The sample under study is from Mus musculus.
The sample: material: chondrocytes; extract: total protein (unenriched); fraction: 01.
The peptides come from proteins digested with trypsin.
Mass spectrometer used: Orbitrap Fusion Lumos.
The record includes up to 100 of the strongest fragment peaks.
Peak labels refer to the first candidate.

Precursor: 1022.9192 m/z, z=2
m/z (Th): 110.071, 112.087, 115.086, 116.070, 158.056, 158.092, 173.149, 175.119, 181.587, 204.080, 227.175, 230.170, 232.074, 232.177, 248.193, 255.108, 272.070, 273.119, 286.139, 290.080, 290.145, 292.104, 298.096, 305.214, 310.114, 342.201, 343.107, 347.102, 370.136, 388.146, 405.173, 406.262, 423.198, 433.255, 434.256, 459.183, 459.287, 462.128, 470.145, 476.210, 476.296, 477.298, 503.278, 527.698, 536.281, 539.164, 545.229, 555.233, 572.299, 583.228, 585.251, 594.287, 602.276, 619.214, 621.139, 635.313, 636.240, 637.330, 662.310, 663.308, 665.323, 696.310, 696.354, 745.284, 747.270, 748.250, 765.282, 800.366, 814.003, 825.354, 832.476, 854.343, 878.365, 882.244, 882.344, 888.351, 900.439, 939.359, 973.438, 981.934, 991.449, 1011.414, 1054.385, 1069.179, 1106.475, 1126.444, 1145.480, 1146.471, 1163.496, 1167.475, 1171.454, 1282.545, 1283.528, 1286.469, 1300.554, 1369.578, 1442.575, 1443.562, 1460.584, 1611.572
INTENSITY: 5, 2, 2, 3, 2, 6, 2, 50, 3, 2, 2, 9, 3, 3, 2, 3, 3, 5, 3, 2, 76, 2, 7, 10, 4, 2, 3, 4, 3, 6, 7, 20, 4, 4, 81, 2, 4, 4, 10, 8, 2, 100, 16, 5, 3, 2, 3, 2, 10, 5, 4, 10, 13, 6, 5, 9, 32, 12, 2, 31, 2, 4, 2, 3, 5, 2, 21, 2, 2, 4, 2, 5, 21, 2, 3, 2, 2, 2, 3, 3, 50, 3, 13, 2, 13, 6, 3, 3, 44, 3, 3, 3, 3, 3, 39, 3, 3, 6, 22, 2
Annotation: b1 = 434.26, y2 = 290.15, y8 = 991.45, y1 = 175.12, y10 = 1163.50, y11 = 1300.55, y5 = 636.24, y12 = 1460.58, y6 = 765.28, y7 = 878.37, a1 = 406.26, b6 = 1054.39, y9 = 1106.48, cleaved tag = 305.21, internal C(cam)HGD = 470.15, y4 = 476.21, y3 = 405.17, internal C(cam)H = 298.10, y12-17 = 1443.56, y1-17 = 158.09, y3-17 = 388.15, y5-17 = 619.21, a4 = 854.34, y2-17 = 273.12, y6-18 = 747.27, imm H = 110.07, internal HGDL = 423.20, b2 = 585.25, internal HGD = 310.11, internal C(cam)ADD = 462.13, internal C(cam)AD = 347.10, internal EC(cam)-18 = 272.07, internal GDL = 286.14, y10-17 = 1146.47, y11-17 = 1283.53, y11-18 = 1282.55, y8-18 = 973.44, y10-18 = 1145.48, b7 = 1167.48, internal C(cam)A = 232.07, y12-18 = 1442.58, b3 = 745.28, b4 = 882.34, y9-17^2+ = 545.23, y4-17 = 459.18, imm R-17 = 112.09, y13 = 1611.57, internal EC(cam) = 290.08, internal C(cam)A-28 = 204.08, internal LL = 227.18, b5 = 939.36, y6-17 = 748.25, internal DLL = 342.20
Interpretation: (tmtpro)-EC(triox)C(cam)HGDLLEC(cam)ADDR
Estimated confidence: very likely, 90%
Modifications: a TMTpro tag on the N-terminus, trioxidation on C2, carbamidomethylation on C3 and carbamidomethylation on C10 | Formula: C72[13C]7H126N22[15N]2O33S3 | Precursor error: -0.9 ppm | Share of listed intensity explained: 67% | Backbone bonds with an ion: 13 of 13 | Stretches of unproven order: none